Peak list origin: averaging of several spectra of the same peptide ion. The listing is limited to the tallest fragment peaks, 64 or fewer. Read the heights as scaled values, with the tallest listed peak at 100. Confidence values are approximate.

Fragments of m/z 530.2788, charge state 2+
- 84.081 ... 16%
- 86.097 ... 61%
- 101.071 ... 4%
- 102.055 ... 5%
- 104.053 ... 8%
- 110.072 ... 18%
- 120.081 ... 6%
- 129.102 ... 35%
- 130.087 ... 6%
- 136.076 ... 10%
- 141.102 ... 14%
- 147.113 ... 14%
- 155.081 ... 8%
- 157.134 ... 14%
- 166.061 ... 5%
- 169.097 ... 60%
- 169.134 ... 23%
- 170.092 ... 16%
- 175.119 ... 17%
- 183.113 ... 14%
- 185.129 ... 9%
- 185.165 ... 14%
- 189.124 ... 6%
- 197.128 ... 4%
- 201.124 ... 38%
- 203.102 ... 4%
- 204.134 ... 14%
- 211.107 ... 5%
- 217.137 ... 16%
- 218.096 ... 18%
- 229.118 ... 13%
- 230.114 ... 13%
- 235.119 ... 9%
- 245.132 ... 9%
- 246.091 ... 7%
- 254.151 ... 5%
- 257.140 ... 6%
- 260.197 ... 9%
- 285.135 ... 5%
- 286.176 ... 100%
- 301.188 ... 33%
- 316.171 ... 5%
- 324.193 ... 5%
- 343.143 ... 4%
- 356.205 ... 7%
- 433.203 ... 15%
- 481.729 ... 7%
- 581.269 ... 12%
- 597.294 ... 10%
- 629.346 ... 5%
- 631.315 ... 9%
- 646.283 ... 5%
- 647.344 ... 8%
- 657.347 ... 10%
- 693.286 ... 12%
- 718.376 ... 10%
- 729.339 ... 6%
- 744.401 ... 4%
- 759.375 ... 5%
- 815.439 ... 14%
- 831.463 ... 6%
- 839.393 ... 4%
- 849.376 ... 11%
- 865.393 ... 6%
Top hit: KGECDLIPGK 90%
Mods: none; Formula: C45H78N12O15S; Matched intensity: 30%; Bond coverage: 4 of 9; Order not fixed by the main ion series: K1-L6
Assigned peaks:
imm. K-NH3: 84.081
imm. L/I: 86.097
imm. E: 102.055
y1-H2O: 129.102
y1-NH3: 130.087
y1: 147.113
b2-NH3: 169.097
y2: 204.134
y3: 301.188
b6: 646.283
b7: 759.375
b8-NH3: 839.393

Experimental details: The sample under study is from Escherichia coli. Fragmentation used: HCD.